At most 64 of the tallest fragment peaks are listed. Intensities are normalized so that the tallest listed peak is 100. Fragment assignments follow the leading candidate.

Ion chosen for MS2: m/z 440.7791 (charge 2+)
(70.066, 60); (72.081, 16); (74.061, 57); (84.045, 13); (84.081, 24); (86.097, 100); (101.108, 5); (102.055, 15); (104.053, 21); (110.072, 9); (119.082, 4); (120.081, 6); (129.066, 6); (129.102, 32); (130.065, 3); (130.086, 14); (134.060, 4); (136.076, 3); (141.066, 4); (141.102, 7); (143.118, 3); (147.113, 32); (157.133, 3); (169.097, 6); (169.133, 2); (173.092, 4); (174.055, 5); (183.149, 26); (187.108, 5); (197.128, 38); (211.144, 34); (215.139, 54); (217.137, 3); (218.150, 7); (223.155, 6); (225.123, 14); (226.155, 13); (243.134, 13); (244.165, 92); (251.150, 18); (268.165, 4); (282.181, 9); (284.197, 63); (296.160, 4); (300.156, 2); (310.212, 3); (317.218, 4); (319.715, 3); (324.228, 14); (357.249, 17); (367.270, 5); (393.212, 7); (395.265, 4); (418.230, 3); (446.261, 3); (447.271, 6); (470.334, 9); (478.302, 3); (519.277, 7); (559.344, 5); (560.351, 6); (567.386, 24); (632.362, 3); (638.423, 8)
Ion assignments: 147.113 is y1 +K, 244.165 is y2 +P, 357.249 is y3 +L, 470.334 is y4 +L, 567.386 is y5 +P, 284.197 is y5(2+), 638.423 is y6 +A, 319.715 is y6(2+), 243.134 is b2 +EL, 129.102 is y1-H2O, 130.086 is y1-NH3, 226.155 is y2-H2O, 225.123 is b2-H2O, 296.160 is b3-H2O, 393.212 is b4-H2O, 102.055 is a1, 215.139 is a2, 141.102 is internal-AP-CO, 169.097 is internal-AP, 183.149 is internal-PL-CO, 211.144 is internal-PL, 282.181 is internal-LAP, 324.228 is internal-PLL, 395.265 is internal-LAPL, 70.066 is Imm-P, 84.045 is Imm-E-H2O, 84.081 is Imm-K-NH3, 86.097 is Imm-L/I, 101.108 is Imm-K
Likeliest peptide: ELAPLLPK
Estimated probability: 0.99
Elemental formula: C42H73N9O11
Precursor mass error: +0.8 ppm
Matched intensity: 72%
Organism: Aliivibrio salmonicida
Further peaks fit a co-eluting peptide: HLPVLMITAEAK, 3+, precursor 441.59. Ions: 218.150 is y2, 251.150 is b2, 418.230 is y4, 447.271 is b4, 519.277 is y5, 560.351 is b5, 632.362 is y6

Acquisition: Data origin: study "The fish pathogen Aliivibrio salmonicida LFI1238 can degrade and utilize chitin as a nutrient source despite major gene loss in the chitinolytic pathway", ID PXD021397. Material from Aliivibrio salmonicida LFI1238 was analysed. Digestion of the proteins employed trypsin. Mass spectrometer Q Exactive, fragmentation HCD.